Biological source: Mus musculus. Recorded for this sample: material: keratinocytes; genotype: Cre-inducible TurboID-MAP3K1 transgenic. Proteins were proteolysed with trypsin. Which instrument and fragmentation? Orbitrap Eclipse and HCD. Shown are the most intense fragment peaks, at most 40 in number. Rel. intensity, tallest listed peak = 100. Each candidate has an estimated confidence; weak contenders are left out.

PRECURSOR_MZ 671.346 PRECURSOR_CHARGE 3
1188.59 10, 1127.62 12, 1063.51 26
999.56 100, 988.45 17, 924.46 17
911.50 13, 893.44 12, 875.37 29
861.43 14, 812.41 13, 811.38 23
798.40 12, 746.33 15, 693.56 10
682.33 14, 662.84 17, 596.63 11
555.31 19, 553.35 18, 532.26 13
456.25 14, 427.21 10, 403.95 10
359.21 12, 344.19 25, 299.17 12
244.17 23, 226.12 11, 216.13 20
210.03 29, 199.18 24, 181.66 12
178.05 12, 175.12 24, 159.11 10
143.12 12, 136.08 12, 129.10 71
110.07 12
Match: LIKGEAGQNLLETM[+15.9949]AHDR [fairly confident, 90%]
Molecular formula: C84H142N26O29S
Calculated monoisotopic mass: 2011.0157 Da
Bonds covered: 7 of 17
Measured neutral mass: 2011.016 Da
Order not fixed by the main ion series: K3-N9, T13-A15, H16-D17
Identified fragments:
* 110.07 = immonium H
* 175.12 = y1
* 199.18 = a2
* 427.21 = y3
* 456.25 = b9²⁺
* 682.33 = y6-CH4SO
* 746.33 = y6
* 811.38 = y7-CH4SO
* 875.37 = y7
* 893.44 = y16²⁺
* 911.50 = b9
* 988.45 = y8